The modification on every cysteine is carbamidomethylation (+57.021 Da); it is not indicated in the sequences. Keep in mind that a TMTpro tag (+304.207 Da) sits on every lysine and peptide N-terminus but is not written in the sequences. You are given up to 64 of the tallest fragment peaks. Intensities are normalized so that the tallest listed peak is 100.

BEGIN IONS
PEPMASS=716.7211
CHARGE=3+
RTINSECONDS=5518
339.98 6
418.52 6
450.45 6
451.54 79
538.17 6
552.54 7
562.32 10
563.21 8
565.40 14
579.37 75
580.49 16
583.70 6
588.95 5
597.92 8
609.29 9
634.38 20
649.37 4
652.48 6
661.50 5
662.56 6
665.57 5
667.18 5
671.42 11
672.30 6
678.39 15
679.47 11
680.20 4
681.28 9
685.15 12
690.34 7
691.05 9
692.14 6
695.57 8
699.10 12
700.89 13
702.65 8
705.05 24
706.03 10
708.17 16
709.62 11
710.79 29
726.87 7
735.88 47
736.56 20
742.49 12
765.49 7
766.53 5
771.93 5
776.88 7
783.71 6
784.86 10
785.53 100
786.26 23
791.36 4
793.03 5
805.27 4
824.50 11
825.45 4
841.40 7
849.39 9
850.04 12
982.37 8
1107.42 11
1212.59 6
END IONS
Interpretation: LFSLGCTEEEVQK
Certainty: 0.99
Mods: only the fixed ones
Monoisotopic mass: 2147.1430 Da
Mass error: -0.7 ppm
Share of listed intensity explained: 55%
Backbone bonds with an ion: 9 of 12
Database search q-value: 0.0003
From protein: Transcription termination factor 1, mitochondrial (MTERF1, Q99551)
Position in protein: 300-312
Precursor neutral mass: 2147.141 Da
Stretches of unproven order: L1-F2, G5-C6, T7-E8
Explained peaks:
339.98 y3(2+)
451.54 y1
562.32 y2-NH3
565.40 b2
579.37 y2
580.49 y2 iso1
597.92 b8-H2O(2+)
634.38 b3-H2O
652.48 b3
661.50 y3-NH3
671.42 b9(2+)
678.39 y3
710.79 p-H2O(3+)
726.87 b10-H2O(2+)
735.88 b10(2+)
765.49 b4
785.53 b11(2+)
849.39 b12(2+)
982.37 b6
1212.59 b8

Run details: Species of origin: Homo sapiens. The study maps ERK-dependent protein and phosphosite changes in KRAS mutant pancreatic cancer cell lines treated with the selective ERK1/2 inhibitor SCH772984 or DMSO for 1 and 24 h. Each cell line forms one TMTpro 16-plex set (quadruplicates per condition and time), fractionated by high-pH reversed phase and analysed for global proteome and Fe-NTA/TiO2-enriched phosphoproteome. The sample: material: cultured cells; health: pancreatic ductal adenocarcinoma (KRAS mutant); extract: total peptides (global proteome); multiplexed conditions: SCH772984 1 uM vs vehicle (DMSO), 1 h and 24 h; fraction: 8. Enzyme used for proteolysis: trypsin. Fragmentation: CID; instrument: Orbitrap Fusion Lumos. Fragment tolerance: 0.5 m/z.